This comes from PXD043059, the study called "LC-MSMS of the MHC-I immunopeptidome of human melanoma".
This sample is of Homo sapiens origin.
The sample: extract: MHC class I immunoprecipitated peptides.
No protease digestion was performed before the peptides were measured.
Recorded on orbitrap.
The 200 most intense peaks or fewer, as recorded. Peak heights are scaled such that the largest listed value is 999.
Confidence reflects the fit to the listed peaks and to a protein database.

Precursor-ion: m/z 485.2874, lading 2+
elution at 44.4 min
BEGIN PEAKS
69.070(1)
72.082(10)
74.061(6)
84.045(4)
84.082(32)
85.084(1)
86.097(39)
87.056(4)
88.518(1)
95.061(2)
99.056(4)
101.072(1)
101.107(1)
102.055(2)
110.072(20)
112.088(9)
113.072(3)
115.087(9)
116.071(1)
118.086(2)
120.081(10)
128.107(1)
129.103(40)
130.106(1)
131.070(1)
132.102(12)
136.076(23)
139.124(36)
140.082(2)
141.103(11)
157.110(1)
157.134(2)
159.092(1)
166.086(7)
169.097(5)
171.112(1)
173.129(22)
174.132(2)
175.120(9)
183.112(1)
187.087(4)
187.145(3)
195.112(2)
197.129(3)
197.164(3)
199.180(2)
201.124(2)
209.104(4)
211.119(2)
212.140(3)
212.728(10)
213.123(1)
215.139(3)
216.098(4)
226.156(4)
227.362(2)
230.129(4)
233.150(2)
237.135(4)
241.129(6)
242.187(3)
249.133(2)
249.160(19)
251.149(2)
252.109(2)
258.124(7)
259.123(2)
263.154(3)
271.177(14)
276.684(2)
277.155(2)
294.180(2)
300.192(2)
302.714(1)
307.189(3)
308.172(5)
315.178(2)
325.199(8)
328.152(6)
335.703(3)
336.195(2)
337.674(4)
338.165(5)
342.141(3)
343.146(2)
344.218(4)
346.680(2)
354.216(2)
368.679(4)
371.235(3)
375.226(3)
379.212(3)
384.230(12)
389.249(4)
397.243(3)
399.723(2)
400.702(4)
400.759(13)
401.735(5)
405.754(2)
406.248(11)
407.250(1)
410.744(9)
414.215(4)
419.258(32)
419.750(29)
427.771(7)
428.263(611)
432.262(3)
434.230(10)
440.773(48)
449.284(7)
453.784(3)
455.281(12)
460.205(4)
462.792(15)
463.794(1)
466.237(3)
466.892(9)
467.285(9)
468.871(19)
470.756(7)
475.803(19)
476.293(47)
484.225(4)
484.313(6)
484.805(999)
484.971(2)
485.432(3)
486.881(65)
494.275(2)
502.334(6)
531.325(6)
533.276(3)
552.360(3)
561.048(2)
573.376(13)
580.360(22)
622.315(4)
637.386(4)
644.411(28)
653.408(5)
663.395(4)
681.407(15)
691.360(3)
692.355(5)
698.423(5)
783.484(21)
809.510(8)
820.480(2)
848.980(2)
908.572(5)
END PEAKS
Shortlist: no peptide assigned
Neutral mass: 968.560 Da